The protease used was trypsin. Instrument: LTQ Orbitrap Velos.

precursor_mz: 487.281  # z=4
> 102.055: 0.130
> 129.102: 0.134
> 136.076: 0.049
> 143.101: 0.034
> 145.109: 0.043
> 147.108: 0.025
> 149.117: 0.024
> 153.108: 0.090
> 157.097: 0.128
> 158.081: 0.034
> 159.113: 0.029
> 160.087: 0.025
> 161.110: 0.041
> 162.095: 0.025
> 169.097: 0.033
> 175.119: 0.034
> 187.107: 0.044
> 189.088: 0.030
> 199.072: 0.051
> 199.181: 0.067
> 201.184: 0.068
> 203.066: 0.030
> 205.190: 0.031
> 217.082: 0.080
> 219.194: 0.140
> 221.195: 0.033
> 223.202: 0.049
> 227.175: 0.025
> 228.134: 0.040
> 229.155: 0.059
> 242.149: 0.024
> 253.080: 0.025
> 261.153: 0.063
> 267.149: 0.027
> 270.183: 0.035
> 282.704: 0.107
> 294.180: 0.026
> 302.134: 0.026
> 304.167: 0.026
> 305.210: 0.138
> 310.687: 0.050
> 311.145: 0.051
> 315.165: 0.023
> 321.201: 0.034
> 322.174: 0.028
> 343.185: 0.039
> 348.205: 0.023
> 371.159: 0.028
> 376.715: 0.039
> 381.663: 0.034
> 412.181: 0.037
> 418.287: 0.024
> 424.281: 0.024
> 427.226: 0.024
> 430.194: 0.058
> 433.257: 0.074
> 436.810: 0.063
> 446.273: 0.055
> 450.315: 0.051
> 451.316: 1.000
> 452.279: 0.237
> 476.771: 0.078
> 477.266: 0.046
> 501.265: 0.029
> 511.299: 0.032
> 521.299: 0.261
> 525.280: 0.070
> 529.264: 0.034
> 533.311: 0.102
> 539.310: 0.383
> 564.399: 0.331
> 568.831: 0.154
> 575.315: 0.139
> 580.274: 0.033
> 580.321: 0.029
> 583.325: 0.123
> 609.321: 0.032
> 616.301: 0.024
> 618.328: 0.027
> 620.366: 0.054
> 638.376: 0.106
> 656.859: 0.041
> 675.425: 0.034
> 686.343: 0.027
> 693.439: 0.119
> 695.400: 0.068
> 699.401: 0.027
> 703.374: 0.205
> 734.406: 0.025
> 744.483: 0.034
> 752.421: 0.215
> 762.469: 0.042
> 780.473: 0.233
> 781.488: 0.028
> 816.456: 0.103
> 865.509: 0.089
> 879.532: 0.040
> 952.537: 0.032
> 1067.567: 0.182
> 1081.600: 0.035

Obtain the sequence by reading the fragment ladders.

The precursor at m/z 487.281, charge 4+, has a neutral mass of 1945.095 Da.

Stepping through the y ions from the C-terminus, beginning from water plus a proton (19.018):
y1 451.316: +432.298 = K(+304.21)
y2 564.399: +113.083 = L/I
y3 693.439: +129.040 = E
y4 780.473: +87.034 = S
y 1081.600: +301.127 = an unresolved gap
Subtract the last y ion from the whole peptide (MH+): 864.50 = an unresolved gap

b ladder from the N-terminus, baseline proton = 1.007:
b1 452.279: +451.272 = F with the terminal +304.21
b2 539.310: +87.031 = S
b3 638.376: +99.066 = V
b4 695.400: +57.024 = G
b5 752.421: +57.021 = G
b6 865.509: +113.088 = L/I
b7 952.537: +87.028 = S
b8 1067.567: +115.030 = D

Across the two ladders, b 1067.567 to the complement of y 780.473: 99.07 = V

The matching peptide is [iTRAQ8plex]-FSVGGLSDVSEIK[iTRAQ8plex]; 1945.098 Da is its calculated mass. Note that the steps do not separate L from I.

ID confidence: 0.99
What each peak is: 451.316 -> y1 +K[iTRAQ8plex], 564.399 -> y2 +I, 282.704 -> y2(2+), 693.439 -> y3 +E, 780.473 -> y4 +S, 1081.600 -> y7 +SDV, 452.279 -> b1 +[iTRAQ8plex]-F, 539.310 -> b2 +S, 638.376 -> b3 +V, 695.400 -> b4 +G, 752.421 -> b5 +G, 865.509 -> b6 +L, 952.537 -> b7 +S, 1067.567 -> b8 +D, 675.425 -> y3-H2O, 762.469 -> y4-H2O, 521.299 -> b2-H2O, 620.366 -> b3-H2O, 734.406 -> b5-H2O, 424.281 -> a1, 129.102 -> internal VG-CO, 157.097 -> internal VG, 159.113 -> internal SV-CO, 169.097 -> internal SV-H2O, 187.107 -> internal SV, 189.088 -> internal SE-CO, 199.072 -> internal SE-H2O, 203.066 -> internal SD, 217.082 -> internal SE, 228.134 -> internal GGL, 302.134 -> internal SDV, 315.165 -> internal GGLS, 102.055 -> immonium E, 305.210 -> cleaved tag